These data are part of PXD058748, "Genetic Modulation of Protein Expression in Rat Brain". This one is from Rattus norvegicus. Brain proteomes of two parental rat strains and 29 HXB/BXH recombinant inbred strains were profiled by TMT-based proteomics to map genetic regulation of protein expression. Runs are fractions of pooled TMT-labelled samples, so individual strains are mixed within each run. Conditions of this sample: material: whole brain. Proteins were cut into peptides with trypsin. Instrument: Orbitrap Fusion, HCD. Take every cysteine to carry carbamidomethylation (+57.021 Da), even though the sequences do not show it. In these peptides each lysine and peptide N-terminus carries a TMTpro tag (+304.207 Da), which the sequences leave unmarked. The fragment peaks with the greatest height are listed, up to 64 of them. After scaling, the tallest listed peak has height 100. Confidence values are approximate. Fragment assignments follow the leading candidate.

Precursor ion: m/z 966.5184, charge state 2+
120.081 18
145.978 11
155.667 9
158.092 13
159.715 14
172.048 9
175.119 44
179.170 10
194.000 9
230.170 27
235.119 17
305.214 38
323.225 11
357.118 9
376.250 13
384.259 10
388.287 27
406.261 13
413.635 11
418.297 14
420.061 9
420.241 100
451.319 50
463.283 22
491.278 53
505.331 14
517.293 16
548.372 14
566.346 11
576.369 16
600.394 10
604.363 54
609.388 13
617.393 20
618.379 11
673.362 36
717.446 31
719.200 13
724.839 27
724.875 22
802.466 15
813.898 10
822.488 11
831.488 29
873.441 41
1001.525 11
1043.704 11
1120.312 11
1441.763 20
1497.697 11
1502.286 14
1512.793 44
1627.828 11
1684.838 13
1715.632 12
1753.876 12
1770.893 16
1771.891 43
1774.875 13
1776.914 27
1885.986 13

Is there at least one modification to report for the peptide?
No, nothing to report.

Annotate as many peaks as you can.
420.241 is b(1) | 604.363 is b(3) | 491.278 is b(2) | 1512.793 is y(13) | 175.119 is y(1) | 873.441 is y(7) | 305.214 is whole tag | 673.362 is y(5) | 717.446 is b(4) | 831.488 is b(5) | 463.283 is a(2) | 1441.763 is y(12) | 576.369 is a(3) | 158.092 is y(1)-NH3

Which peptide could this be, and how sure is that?
DALLNVEAELQQER, 99%

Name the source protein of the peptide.
Family with sequence similarity 184, member A (Fam184a, A0A8I5ZS46), residues 602 to 615.

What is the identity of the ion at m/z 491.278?
m/z 491.278 = b(2); the first 2 residues (DA), charge 1+.

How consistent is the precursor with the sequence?
m/z calculated: 966.5215. Resulting error: -3.2 ppm.

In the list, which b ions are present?
b1, b2, b3, b4 and b5.